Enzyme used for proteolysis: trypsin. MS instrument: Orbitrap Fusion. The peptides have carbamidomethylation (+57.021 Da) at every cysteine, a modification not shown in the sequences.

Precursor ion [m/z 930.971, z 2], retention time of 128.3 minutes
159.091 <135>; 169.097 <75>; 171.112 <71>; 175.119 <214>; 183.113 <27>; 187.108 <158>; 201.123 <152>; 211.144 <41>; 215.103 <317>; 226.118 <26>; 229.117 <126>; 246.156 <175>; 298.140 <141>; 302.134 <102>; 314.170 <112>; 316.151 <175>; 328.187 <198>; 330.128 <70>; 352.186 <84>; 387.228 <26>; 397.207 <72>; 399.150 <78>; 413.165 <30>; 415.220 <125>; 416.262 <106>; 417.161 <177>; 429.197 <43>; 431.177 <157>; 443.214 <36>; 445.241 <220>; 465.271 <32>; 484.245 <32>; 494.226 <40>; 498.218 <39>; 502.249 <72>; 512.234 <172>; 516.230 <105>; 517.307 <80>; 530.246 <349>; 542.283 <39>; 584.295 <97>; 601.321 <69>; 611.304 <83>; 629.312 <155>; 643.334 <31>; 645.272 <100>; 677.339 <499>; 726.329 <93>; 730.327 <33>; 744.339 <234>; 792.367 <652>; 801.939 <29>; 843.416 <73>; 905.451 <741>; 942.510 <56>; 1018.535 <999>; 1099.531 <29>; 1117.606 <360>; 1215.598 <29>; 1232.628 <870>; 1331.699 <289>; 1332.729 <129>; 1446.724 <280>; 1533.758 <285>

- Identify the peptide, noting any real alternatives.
  VDLSDVDVLLDCTGIAR
Reliability: 99%

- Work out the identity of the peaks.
  internal GI 171.112; y1 175.119; internal LS-18 183.113; a2 187.108; internal LS 201.123; b2 215.103; internal DL 229.117; y2 246.156; internal DLS-18 298.140; internal SDV 302.134; internal VDV 314.170; internal DLS 316.151; b3 328.187; internal DVD 330.128; b4-18 397.207; b4 415.220; y4 416.262; internal SDVD 417.161; internal DVDV 429.197; internal DLSD 431.177; a5 502.249; b5-18 512.234; y5 517.307; b5 530.246; a6 601.321; b6-18 611.304; b6 629.312; y6 677.339; b7-18 726.329; b7 744.339; y7 792.367; b8 843.416; y8 905.451; y9 1018.535; y10 1117.606; y11-17 1215.598; y11 1232.628; y12 1331.699; y13 1446.724; y14 1533.758